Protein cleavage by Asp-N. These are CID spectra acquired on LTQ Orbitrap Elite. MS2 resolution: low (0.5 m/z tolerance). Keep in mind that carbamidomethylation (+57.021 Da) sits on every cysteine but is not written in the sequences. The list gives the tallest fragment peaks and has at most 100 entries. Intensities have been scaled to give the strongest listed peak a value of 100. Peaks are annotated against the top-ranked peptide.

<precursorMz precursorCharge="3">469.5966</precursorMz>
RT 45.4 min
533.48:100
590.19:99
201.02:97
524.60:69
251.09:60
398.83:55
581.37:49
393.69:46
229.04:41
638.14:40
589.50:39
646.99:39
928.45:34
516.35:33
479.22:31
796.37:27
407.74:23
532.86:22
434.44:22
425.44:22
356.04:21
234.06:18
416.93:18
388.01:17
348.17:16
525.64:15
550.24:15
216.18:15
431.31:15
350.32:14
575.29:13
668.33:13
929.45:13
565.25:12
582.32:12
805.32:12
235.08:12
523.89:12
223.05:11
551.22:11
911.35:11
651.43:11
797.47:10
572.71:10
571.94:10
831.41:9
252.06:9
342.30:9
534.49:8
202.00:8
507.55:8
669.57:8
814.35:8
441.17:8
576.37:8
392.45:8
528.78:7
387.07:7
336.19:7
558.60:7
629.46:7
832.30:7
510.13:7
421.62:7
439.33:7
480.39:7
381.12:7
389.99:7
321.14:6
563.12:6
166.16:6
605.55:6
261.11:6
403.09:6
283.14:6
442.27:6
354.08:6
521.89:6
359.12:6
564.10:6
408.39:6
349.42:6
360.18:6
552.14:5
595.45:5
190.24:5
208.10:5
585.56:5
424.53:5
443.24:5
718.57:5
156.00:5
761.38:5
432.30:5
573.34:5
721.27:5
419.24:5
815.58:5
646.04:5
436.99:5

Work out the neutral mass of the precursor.
By the relation M = (m/z − 1.00728) × 3, M is 1405.768 Da.

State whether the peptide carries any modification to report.
The answer is no.

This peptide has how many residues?
Peptide length = 13 residues.

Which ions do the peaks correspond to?
261.11 (y2 +KN); 348.17 (y3 +S); 575.29 (y5 +NI); 831.41 (y8 +GKA); 928.45 (y9 +P); 533.48 (y10++ +H); 356.04 (y10+++); 590.19 (y11++ +L); 393.69 (y11+++); 229.04 (b2 +DI); 342.30 (b3 +L); 479.22 (b4 +H); 761.38 (b7 +PGK); 416.93 (b8++ +A); 638.14 (b12++); 201.02 (a2); 814.35 (b8-H2O or y8-NH3); 480.39 (b4 13C); 929.45 (y9 13C)

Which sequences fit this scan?
  DILHPGKANISKN - 0.85
  DILHPGKANLSKN - 0.15
These differ only by I and L, which have the same mass.

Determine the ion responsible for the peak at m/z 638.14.
mz=638.14; ion=b12++; description=the first 12 residues (DILHPGKANISK), charge 2+

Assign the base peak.
The peak at m/z 533.48 belongs to y10++, i.e. the last 10 residues (HPGKANISKN), charge 2+.

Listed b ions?
b2, b3, b4, b7, b8 and b12.

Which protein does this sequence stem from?
Small ribosomal subunit protein eS24A (rps2401, O13784), residues 26 to 38; it is shared, with other genes numbering 1.